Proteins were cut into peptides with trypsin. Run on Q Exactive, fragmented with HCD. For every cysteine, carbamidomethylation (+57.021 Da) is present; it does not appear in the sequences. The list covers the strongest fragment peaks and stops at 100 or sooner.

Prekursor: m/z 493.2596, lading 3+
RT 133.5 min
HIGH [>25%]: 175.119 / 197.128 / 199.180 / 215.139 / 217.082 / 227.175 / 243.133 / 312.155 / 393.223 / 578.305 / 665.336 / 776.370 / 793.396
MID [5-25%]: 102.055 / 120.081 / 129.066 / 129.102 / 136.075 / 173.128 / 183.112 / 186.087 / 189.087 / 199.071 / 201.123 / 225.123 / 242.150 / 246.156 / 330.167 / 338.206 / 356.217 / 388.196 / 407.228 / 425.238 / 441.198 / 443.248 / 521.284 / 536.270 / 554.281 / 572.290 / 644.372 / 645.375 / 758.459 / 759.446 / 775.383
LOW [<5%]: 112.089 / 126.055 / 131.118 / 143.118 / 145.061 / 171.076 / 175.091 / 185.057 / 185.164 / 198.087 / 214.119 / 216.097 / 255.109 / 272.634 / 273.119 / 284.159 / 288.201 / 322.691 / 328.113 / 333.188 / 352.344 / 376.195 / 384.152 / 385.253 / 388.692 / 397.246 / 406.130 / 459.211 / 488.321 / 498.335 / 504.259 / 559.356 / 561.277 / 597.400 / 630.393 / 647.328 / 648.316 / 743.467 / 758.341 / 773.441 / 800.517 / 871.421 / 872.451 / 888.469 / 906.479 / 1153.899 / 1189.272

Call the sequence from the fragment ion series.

Precursor: m/z 493.2596; charge: 3+; neutral mass: 1476.757 Da.

y series, C-terminal end first, starting from the mass of water plus a proton (19.018):
y1 175.119: +156.101 = R
y2 246.156: +71.037 = A
y3 393.223: +147.067 = F
y4 521.284: +128.061 = Q
y5 578.305: +57.021 = G
y6 665.336: +87.031 = S
y7 793.396: +128.060 = Q
y8 906.479: +113.083 = L/I
MH+ exceeds the last y ion by 571.29, corresponding to an open gap

b ions read from the N-terminal end; the starting point is a proton (1.007):
b2 243.133: +242.126 = a gap (could be E + L/I, or K + N, in either order)
b3 356.217: +113.084 = L/I
b4 443.248: +87.031 = S
b5 572.290: +129.042 = E

Sequence with mass gaps: (242.126 Da)LSELQSGQFAR. L = Leu or Ile.

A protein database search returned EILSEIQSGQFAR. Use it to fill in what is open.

EI weighs 242.127, for the gap of 242.126.
Whole peptide: calculated 1476.757 Da, measured 1476.757.

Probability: 99%
Peak labels: 102.055 (a1), 120.081 (immonium F), 145.061 (int. SG), 173.128 (int. LS-CO), 175.119 (y1), 183.112 (int. LS-H2O), 186.087 (int. GQ), 189.087 (int. SE-CO), 198.087 (int. QS-H2O), 199.071 (int. SE-H2O), 199.180 (int. IL-CO), 201.123 (int. LS), 215.139 (a2), 216.097 (int. QS), 217.082 (int. SE), 225.123 (b2-H2O), 227.175 (int. IL), 242.150 (int. IQ), 243.133 (b2), 246.156 (y2), 255.109 (int. QSG-H2O), 273.119 (int. QSG), 312.155 (int. LSE-H2O), 330.167 (int. LSE), 338.206 (b3-H2O), 356.217 (b3), 376.195 (y3-NH3), 388.196 (y7-H2O(2+)), 388.692 (y7-NH3(2+)), 393.223 (y3), 425.238 (b4-H2O), 443.248 (b4), 504.259 (y4-NH3), 521.284 (y4), 554.281 (b5-H2O), 561.277 (y5-NH3), 572.290 (b5), 578.305 (y5), 647.328 (y6-H2O), 648.316 (y6-NH3), 665.336 (y6), 775.383 (y7-H2O), 776.370 (y7-NH3), 793.396 (y7), 888.469 (y8-H2O), 906.479 (y8)